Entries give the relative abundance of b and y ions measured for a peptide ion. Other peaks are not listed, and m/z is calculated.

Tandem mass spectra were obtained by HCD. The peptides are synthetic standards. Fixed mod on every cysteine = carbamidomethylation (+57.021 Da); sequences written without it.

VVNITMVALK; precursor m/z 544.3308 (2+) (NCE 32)
pk 147.1128 60 y1
pk 199.1441 400 b2
pk 260.1969 80 y2
pk 313.1870 300 b3
pk 331.2340 140 y3
pk 426.2711 20 b4
pk 430.3024 80 y4
pk 561.3429 130 y5
pk 662.3906 530 y6
pk 775.4746 220 y7
pk 889.5176 1000 y8
pk 988.5859 100 y9

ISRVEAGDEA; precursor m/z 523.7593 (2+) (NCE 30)
pk 201.1234 70 b2
pk 219.0975 60 y2
pk 293.1714 20 b5++
pk 328.6899 20 b6++
pk 334.1245 30 y3
pk 357.2245 50 b3
pk 391.1460 10 y4
pk 414.7141 310 b8++
pk 456.2929 50 b4
pk 462.1831 30 y5
pk 479.2354 120 b9++
pk 585.3355 270 b5
pk 656.3726 240 b6
pk 713.3940 260 b7
pk 828.4210 1000 b8
pk 846.3952 40 y8
pk 933.4272 90 y9
pk 957.4636 230 b9

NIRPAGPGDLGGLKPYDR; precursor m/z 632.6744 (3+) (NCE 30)
pk 175.1190 386 y1
pk 228.1343 45 b2
pk 339.6821 114 y5++
pk 384.2354 182 b3
pk 424.7349 91 y7++
pk 439.7276 45 b9++
pk 453.2456 386 y8++
pk 496.2696 68 b10++
pk 509.7876 705 y9++
pk 524.7803 45 b11++
pk 550.2620 1000 y4
pk 553.2911 114 b12++
pk 567.3011 136 y10++
pk 609.3467 136 b6
pk 678.3569 205 y5
pk 756.8939 250 y15++
pk 763.4210 182 b8
pk 834.9445 114 y16++
pk 848.4625 114 y7
pk 861.4521 159 b17++
pk 878.4479 750 b9
pk 891.4865 45 y17++
pk 905.4839 614 y8
pk 991.5320 227 b10
pk 1105.5748 136 b12
pk 1218.6589 182 b13

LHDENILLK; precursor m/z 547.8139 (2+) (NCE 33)
pk 147.1128 340 y1
pk 251.1503 530 b2
pk 260.1969 280 y2
pk 305.1350 20 b5++
pk 361.6770 30 b6++
pk 366.1772 80 b3
pk 373.2809 130 y3
pk 486.3650 30 y4
pk 491.2718 1000 y8++
pk 495.2198 30 b4
pk 600.4079 30 y5
pk 609.2627 400 b5
pk 722.3468 480 b6
pk 729.4505 80 y6
pk 835.4308 170 b7
pk 844.4775 430 y7
pk 948.5149 20 b8
pk 981.5364 30 y8

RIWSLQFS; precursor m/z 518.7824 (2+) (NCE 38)
pk 106.0499 180 y1
pk 253.1183 390 y2
pk 270.1924 50 b2
pk 456.2718 130 b3
pk 466.2610 10 b7++
pk 543.3038 740 b4
pk 656.3879 780 b5
pk 784.4464 1000 b6